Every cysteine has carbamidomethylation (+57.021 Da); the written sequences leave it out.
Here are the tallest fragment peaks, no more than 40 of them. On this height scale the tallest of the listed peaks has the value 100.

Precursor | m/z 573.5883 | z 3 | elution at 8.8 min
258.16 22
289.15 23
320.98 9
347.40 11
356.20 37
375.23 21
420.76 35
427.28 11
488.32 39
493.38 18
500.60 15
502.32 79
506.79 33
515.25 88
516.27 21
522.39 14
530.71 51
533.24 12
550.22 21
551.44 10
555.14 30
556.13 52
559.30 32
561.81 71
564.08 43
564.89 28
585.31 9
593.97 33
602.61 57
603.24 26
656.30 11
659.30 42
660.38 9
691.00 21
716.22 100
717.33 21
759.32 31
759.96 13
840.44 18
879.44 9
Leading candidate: SNHRTDEYGGSPENR (prob. 0.99)
Modified residues: none | Elemental formula: C68H103N25O28 | Explained intensity: 62% | Bonds covered: 9 of 14 | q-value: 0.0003 | Protein: NADPH dehydrogenase (namA, P54550) | Residues: 179-193 | Species: Bacillus subtilis | Neutral mass: 1717.743 Da
Assignments: 258.16 y4(2+), 289.15 y2, 356.20 b6(2+), 420.76 b7(2+), 493.38 b8-H2O(2+), 502.32 b8(2+), 506.79 y13(3+), 515.25 y4, 516.27 y4 iso1, 530.71 b9(2+), 550.22 b10-H2O(2+), 559.30 b10(2+), 585.31 y5-NH3, 602.61 b11(2+), 659.30 y6, 660.38 y6 iso1, 691.00 y12(2+), 716.22 y7 or b13(2+), 759.32 y13(2+), 840.44 b7, 879.44 y8

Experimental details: The sample under study is from Bacillus subtilis subsp. subtilis str. 168. Conditions of this sample: strain: 168 trp+; material: cells (intracellular proteins); extract: Arg-C digest; method: LTQ Orbitrap Elite, CID. Which fragmentation method? CID. Expect fragment mass errors of up to 0.5 m/z.